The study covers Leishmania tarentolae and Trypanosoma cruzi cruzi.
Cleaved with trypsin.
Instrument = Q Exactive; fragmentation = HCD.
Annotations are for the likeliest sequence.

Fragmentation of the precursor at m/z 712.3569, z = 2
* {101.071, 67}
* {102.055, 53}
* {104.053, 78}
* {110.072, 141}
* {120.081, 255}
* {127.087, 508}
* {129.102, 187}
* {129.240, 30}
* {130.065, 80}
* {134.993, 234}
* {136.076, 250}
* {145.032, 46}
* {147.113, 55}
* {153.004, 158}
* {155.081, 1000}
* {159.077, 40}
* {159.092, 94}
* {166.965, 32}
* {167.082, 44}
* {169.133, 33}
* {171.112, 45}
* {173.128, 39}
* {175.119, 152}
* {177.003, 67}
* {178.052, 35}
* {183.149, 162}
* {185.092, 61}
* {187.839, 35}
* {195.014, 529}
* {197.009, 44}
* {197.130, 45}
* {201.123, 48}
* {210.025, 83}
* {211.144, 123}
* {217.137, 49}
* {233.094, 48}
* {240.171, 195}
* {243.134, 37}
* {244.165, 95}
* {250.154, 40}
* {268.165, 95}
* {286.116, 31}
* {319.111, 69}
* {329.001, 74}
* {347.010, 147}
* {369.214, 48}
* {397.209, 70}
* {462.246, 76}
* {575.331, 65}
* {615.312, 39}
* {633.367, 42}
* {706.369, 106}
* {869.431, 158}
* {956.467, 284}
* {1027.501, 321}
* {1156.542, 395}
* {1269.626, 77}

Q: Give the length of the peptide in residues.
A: Length: 12 residues.

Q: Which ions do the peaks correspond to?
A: y1 +R 175.119, y3 +TW 462.246, y4 +L 575.331, y5 +M 706.369, y6 +Y 869.431, y7 +S 956.467, y8 +A 1027.501, y9 +E 1156.542, y10 +I 1269.626, b2 +GP 155.081, b3 +I 268.165, b4 +E 397.209, b3-H2O 250.154, a2 127.087, a3 240.171, a4 369.214, AS internal 159.077, PI-CO internal 183.149, PI internal 211.144, IE internal 243.134, imm(E) 102.055, imm(M) 104.053, imm(Y) 136.076, imm(W) 159.092

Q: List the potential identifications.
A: {"GPIEASYMLTWR": "very strong, 98%"}

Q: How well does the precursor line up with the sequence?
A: By calculation the m/z is 712.3556, which means an error of +1.9 ppm.

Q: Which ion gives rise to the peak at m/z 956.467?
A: m/z 956.467 is assigned as y7, that is, the last 7 residues (SYMLTWR), charge 1+.

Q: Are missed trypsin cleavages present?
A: None.